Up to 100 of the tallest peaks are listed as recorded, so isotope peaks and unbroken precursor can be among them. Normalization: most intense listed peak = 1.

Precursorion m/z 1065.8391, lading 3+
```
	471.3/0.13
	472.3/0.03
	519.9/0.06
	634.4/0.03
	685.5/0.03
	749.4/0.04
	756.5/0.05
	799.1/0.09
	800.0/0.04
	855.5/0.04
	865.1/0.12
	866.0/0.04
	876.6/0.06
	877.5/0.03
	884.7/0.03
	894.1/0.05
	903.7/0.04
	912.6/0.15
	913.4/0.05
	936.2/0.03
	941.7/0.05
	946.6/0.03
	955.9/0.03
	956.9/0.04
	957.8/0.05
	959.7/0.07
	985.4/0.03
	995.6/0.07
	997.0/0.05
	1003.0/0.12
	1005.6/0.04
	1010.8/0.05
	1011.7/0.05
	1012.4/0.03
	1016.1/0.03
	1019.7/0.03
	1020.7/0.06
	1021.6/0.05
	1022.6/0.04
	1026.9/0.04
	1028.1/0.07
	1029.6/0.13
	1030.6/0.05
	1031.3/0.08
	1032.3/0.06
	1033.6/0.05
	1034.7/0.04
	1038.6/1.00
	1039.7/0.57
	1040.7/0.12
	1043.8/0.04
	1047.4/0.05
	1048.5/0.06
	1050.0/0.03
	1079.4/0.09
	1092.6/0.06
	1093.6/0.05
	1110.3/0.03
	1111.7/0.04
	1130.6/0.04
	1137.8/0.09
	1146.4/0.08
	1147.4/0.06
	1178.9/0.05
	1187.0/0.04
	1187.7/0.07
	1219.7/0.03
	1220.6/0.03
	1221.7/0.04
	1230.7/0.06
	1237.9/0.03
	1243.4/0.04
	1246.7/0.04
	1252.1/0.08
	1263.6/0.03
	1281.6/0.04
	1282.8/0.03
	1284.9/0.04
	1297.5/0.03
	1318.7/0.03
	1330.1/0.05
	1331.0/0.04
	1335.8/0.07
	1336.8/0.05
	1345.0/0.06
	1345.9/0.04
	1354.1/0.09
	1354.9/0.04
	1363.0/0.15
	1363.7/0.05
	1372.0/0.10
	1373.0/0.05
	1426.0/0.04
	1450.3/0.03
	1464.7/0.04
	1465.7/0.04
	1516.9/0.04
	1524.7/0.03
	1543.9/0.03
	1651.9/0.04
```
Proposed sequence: TSGTC(+57.02)WENESEKN(+0.98)KGDSFVPGQATLPGGLK
Reliability: probable, 95%
Formula: C136H211N37O50S
Explained intensity: 39%
Backbone bonds with an ion: 13 of 29
Protein match: RCC1-like domain-containing protein (CHLRE_12g498450v5, A8JGJ7)
Neutral mass: 3194.495 Da
Assigned peaks: 1038.6 y11, 1039.7 y11 M+1, 1363.0 b25^2+, 471.3 y5, 1372.0 y14, 1354.1 b25-18^2+, 1079.4 b19^2+, 1137.8 y12, 941.7 y10, 756.5 y8, 1373.0 y14 M+1, 894.1 y18^2+, 1284.9 y13, 1281.6 b11, 1524.7 b13, 472.3 y5 M+1, 1543.9 y16, 685.5 y7, 1282.8 b11 M+1, 884.7 y9

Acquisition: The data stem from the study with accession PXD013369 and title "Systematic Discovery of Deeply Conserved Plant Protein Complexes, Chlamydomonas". In terms of species, the sample is from Chlamydomonas reinhardtii. Recorded for this sample: run type: fraction series; strain: UTEX 2337 (cell wall-less); material: whole cells; extract: nuclear extract (CelLytic PN kit); method: size exclusion fractionation (BioSep-SEC-s4000), Orbitrap Fusion; fraction: 27. enzyme=trypsin. Expect fragment mass errors of up to 0.5 m/z.